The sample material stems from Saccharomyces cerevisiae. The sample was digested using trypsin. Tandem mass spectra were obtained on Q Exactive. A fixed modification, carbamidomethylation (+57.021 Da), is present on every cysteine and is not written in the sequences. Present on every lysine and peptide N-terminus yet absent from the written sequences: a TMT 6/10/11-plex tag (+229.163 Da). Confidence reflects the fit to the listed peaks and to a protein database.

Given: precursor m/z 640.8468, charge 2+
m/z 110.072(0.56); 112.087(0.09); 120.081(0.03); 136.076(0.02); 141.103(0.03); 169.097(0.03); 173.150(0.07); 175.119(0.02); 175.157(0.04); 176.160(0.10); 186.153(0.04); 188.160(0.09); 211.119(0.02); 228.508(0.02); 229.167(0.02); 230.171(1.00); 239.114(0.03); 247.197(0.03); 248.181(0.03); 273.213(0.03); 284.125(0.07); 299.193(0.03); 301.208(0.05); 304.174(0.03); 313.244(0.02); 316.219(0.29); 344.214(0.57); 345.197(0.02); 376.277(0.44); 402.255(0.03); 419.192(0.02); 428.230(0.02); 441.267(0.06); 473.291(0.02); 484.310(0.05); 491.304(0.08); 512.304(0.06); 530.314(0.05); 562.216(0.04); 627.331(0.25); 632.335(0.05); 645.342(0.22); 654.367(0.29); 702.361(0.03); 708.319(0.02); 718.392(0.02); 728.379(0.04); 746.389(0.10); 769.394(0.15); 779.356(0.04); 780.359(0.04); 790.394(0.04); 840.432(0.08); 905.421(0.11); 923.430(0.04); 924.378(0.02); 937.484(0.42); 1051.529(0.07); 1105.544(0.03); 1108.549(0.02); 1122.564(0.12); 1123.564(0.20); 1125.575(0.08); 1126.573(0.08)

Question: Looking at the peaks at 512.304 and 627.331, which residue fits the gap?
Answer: The gap amounts to 115.027; the matching residue is aspartate (D) at residue mass 115.027.

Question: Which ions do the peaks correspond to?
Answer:
136.076: immonium Y
141.103: internal PA-CO
169.097: internal PA
230.171: whole tag
284.125: internal PAD
316.219: a1
344.214: b1
376.277: y1
441.267: b2
473.291: y2-H2O
484.310: a3
491.304: y2
512.304: b3
562.216: internal PADYD
627.331: b4
632.335: prec-NH3++
654.367: y3
769.394: y4
790.394: b5
840.432: y5
905.421: b6
937.484: y6

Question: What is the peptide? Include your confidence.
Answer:
  NPADYDK 0.99

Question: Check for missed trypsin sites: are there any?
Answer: There are none.

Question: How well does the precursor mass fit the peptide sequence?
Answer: Compared with the calculated m/z (640.8480), the error amounts to -1.8 ppm.